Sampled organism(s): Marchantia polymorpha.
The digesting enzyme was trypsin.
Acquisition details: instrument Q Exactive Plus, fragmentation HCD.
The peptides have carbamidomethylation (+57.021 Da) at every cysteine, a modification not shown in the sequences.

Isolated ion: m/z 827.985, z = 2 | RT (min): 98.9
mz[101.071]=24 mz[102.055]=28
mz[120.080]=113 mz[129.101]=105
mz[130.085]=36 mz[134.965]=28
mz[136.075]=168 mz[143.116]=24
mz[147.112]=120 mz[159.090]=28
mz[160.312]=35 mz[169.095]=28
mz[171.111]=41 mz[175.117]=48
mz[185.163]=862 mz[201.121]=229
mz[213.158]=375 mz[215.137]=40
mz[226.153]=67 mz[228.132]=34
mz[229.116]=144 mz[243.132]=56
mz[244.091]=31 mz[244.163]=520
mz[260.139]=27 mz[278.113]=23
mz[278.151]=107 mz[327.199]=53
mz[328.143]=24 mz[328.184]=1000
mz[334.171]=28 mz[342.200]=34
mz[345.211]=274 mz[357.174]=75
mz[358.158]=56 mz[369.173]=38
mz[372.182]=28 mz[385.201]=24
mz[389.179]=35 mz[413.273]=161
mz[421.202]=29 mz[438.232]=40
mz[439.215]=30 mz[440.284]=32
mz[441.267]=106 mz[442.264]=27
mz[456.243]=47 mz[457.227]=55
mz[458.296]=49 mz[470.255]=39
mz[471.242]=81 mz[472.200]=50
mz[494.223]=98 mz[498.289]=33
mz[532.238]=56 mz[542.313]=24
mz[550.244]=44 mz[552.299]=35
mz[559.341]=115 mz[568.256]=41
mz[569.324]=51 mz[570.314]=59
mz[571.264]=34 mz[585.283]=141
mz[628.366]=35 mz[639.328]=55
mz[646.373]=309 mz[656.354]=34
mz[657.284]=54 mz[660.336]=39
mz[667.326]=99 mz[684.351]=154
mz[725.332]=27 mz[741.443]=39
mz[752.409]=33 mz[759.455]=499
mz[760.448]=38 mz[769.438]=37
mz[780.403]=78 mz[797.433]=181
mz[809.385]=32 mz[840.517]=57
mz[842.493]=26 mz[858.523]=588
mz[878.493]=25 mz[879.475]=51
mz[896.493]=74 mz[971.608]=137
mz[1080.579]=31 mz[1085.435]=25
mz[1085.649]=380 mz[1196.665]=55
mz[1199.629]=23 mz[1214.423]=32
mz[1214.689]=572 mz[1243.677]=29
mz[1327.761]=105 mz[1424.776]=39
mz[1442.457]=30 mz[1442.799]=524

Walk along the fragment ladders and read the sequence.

With a charge of 2+, the precursor at m/z 827.985 amounts to 1653.955 Da as a neutral molecule.

y ladder as read from the C-terminus, with water plus a proton (19.018) as the base:
y1 147.112: +128.094 = K
y2 244.163: +97.051 = P
y3 345.211: +101.048 = T
y4 458.296: +113.085 = L/I
y5 559.341: +101.045 = T
y6 646.373: +87.032 = S
y7 759.455: +113.082 = L/I
y8 858.523: +99.068 = V
y9 971.608: +113.085 = L/I
y10 1085.649: +114.041 = N
y11 1214.689: +129.040 = E
y12 1327.761: +113.072 = L/I
y13 1442.799: +115.038 = D
What is left from the last y ion to MH+: 212.16 = a mass that would fit L/I + V

b series, N-terminal residue first, counted from a proton (1.007):
b2 213.158: +212.151 = a mass that would fit L/I + V
b3 328.184: +115.026 = D
b4 441.267: +113.083 = L/I
b5 570.314: +129.047 = E
b6 684.351: +114.037 = N
b7 797.433: +113.082 = L/I

Reading, N- to C-terminus: (212.151 Da)DLENLVLSTLTPK (unresolved stretches are given as masses). Any L could be I.

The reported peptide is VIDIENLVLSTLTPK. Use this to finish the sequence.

Gap 212.151 -> VI (212.152)
Total: 1653.955 Da calculated, 1653.955 Da from the precursor.

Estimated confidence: 99%
Peak identities: imm. E at 102.06, y1-H2O at 129.10, y1-NH3 at 130.09, y1 at 147.11, a2 at 185.16, int LS at 201.12, b2 at 213.16, int TL at 215.14, y2-H2O at 226.15, int NL at 228.13, int ID at 229.12, int IE at 243.13, int EN at 244.09, y2 at 244.16, y3-H2O at 327.20, b3 at 328.18, int IDI at 342.20, y3 at 345.21, int IEN at 357.17, int DIE at 358.16, a4 at 413.27, y4-H2O at 440.28, b4 at 441.27, int ENLV at 456.24, y4 at 458.30, int IENL at 470.26, int IDIE at 471.24, int DIEN at 472.20, y5-NH3 at 542.31, b5-H2O at 552.30, y5 at 559.34, b5 at 570.31, y6-H2O at 628.37, y6 at 646.37, a6 at 656.35, b6-NH3 at 667.33, b6 at 684.35, y7-H2O at 741.44, y7 at 759.46, y14-H2O^2 at 769.44, b7-NH3 at 780.40, b7 at 797.43, y8-H2O at 840.52, y8 at 858.52, b8-H2O at 878.49, b8-NH3 at 879.48, y9 at 971.61, y10 at 1085.65, y11 at 1214.69, y12 at 1327.76, y13-H2O at 1424.78, y13 at 1442.80